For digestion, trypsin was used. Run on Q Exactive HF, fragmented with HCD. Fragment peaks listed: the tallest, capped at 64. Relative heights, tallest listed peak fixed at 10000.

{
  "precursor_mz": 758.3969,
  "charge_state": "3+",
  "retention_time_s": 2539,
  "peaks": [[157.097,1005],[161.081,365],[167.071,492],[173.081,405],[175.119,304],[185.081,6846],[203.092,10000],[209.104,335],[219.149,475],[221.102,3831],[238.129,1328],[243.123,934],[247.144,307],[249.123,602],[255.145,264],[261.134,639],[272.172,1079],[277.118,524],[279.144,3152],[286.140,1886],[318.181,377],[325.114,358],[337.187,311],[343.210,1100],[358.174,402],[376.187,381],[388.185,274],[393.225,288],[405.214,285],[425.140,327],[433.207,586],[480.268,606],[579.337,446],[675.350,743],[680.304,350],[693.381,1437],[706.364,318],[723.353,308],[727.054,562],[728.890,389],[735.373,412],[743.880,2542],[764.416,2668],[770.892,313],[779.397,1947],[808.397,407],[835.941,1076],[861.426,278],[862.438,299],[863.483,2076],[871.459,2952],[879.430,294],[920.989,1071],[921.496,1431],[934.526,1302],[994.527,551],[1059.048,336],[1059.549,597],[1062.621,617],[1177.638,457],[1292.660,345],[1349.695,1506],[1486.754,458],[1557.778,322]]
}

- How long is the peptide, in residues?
  21 residues.

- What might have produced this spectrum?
  VEFVALAHNDDKAVANVHAPR
Confidence in the match: near certain

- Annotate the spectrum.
  y1 = 175.119; y2-17 = 255.145; y2 = 272.172; y3 = 343.210; b3-18 = 358.174; b3 = 376.187; y4 = 480.268; y5 = 579.337; y6 = 693.381; y7 = 764.416; y8 = 863.483; y9 = 934.526; y10 = 1062.621; y11 = 1177.638; y12 = 1292.660

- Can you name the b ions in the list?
  b3.

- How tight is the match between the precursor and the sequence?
  Theory gives m/z 758.3977; the error is then -1.1 ppm.

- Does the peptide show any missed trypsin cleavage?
  Yes, 1; the enzyme did not cut after K12.